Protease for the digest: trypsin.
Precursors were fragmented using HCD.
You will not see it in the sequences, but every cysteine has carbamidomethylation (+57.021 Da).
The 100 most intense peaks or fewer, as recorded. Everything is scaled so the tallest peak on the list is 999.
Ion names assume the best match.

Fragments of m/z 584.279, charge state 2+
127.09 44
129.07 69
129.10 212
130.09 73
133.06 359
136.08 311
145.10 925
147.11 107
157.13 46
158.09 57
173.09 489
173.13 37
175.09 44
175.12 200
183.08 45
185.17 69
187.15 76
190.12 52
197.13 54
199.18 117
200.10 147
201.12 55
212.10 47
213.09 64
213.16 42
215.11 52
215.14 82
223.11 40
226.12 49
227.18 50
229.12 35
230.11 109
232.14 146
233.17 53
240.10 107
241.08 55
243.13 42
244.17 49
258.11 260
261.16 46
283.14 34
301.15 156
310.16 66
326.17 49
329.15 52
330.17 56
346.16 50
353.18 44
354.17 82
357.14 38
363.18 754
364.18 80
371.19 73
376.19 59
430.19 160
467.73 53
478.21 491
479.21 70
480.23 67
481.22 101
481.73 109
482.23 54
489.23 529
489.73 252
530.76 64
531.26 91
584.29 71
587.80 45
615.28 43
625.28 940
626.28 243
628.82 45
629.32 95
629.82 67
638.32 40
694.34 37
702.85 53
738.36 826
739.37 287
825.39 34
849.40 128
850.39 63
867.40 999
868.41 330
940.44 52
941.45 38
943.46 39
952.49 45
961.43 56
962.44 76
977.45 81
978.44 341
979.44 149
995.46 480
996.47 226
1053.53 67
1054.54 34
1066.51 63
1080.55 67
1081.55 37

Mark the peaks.
145.10: a2
158.09: y1-NH3
173.09: b2
175.12: y1
200.10: int AQ
215.11: y2-NH3
215.14: int EL-CO
230.11: int QE-CO
232.14: y2
233.17: int LF-CO
240.10: int QE-H2O
243.13: int EL
258.11: int QE
261.16: int LF
283.14: b3-H2O
301.15: b3
329.15: int AQE
346.16: y3-NH3
353.18: int QEL-H2O
363.18: y3
364.18: y3 M+1
371.19: int QEL
376.19: int LFD
430.19: b4
478.21: y4
479.21: y4 M+1
489.23: y8-H2O++
489.73: y8-H2O++ M+1
625.28: y5
626.28: y5 M+1
738.36: y6
739.37: y6 M+1
849.40: y7-H2O
850.39: y7-H2O M+1
867.40: y7
868.41: y7 M+1
977.45: y8-H2O
978.44: y8-NH3
979.44: y8-NH3 M+1
995.46: y8
996.47: y8 M+1
1066.51: y9

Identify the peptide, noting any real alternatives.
{"TAQELFDMGR": "near certain, 99%"}

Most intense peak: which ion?
The m/z 867.40 peak is y7, meaning the last 7 residues (ELFDMGR), charge 1+.

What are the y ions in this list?
y1, y2, y3, y4, y5, y6, y7, y8 and y9.

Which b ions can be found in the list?
b2, b3 and b4.

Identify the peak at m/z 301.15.
Identity of m/z 301.15: b3 - the first 3 residues (TAQ), charge 1+.